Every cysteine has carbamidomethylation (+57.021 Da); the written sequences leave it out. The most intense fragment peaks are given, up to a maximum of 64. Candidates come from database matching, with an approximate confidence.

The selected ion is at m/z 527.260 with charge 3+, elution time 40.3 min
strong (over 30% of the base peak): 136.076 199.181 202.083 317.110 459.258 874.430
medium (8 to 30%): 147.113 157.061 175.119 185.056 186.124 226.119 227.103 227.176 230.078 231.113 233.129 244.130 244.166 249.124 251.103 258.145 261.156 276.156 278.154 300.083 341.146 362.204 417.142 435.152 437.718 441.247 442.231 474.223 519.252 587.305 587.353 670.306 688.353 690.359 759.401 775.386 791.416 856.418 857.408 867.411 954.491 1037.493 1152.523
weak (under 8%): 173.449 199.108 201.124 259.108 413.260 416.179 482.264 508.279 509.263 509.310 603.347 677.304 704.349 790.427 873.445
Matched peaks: y1 +K = 147.113 | y2 +N = 261.156 | y3 +T = 362.204 | y4 +P = 459.258 | y5 +K = 587.353 | y7 +GD = 759.401 | y8 +N(deam) = 874.430 | y8²⁺ = 437.718 | y9 +Y = 1037.493 | y9²⁺ = 519.252 | y10 +D = 1152.523 | y12²⁺ +SN = 677.304 | b2 +LL = 227.176 | y2-NH3 = 244.130 | y4-H2O = 441.247 | y4-NH3 = 442.231 | y8-H2O = 856.418 | y8-NH3 = 857.408 | a2 = 199.181 | internal-PT = 199.108 | internal-LS = 201.124 | internal-SN = 202.083 | internal-ND = 230.078 | internal-SND = 317.110 | internal-N(deam)GDK = 416.179 | immonium Y = 136.076
Proposed peptides:
1) LLSNDYN(deam)GDKPTNK	confident
Modifications: deamidation on N7
Theoretical neutral mass: 1578.7526 Da
Share of listed intensity explained: 57%
Bonds covered: 10 of 13

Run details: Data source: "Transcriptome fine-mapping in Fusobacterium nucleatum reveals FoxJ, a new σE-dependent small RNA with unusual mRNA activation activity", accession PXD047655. The sample was obtained from Fusobacterium nucleatum subsp. nucleatum ATCC 23726. Recorded for this sample: strain: ATCC 23726; material: cells; genome: NZ_CP028109.1. Enzyme: trypsin. Instrument: Orbitrap Fusion; fragmentation: HCD.